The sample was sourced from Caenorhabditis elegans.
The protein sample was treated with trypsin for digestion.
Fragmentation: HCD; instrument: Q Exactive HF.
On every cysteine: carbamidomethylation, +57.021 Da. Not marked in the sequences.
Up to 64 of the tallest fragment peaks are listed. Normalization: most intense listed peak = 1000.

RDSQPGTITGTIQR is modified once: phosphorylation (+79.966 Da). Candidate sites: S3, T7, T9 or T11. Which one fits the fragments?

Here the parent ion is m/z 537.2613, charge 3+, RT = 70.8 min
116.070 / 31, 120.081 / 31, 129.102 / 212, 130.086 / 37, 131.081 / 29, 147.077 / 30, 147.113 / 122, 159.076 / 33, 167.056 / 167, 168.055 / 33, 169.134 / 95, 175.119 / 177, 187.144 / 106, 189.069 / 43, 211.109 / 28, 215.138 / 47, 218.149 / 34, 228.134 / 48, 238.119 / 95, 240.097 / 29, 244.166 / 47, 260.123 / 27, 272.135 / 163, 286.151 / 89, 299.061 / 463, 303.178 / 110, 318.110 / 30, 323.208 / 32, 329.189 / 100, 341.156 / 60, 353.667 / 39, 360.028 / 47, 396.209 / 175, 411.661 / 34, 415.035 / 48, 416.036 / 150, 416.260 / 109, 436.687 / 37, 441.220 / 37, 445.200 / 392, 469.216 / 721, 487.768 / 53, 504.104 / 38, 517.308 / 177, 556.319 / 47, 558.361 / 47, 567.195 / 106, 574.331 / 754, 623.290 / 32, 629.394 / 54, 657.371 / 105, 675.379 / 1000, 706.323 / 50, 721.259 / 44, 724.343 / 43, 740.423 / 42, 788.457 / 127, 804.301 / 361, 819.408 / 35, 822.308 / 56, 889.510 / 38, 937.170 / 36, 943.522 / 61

The site is S3, and the peptide is written RDS[+79.9663]QPGTITGTIQR. S3, not T7, is consistent with b4 at 567.195, b6 at 721.259 and y8 at 889.510. The site that agrees with b4 at 567.195, y6 at 675.379 and y7 at 788.457 is S3 and not T9. What is seen for y4 at 517.308, y5 at 574.331 and y6 at 675.379 fits S3 and does not fit T11.

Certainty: 99%
Peak assignments: GT-CO internal at 131.081, GT internal at 159.076, y1 at 175.119, TI-CO internal at 187.144, TI internal at 215.138, TGT internal at 260.123, b2 at 272.135, y2-NH3 at 286.151, y2 at 303.178, y6-H2O 2+ at 329.189, b3-H3PO4 at 341.156, b7 2+ at 411.661, y3 at 416.260, b4-H3PO4 at 469.216, y4 at 517.308, y5-H2O at 556.319, b4 at 567.195, y5 at 574.331, b6-H3PO4 at 623.290, y6-H2O at 657.371, y6 at 675.379, b6 at 721.259, b7-H3PO4 at 724.343, y7 at 788.457, b7-H2O at 804.301, b7 at 822.308, y8 at 889.510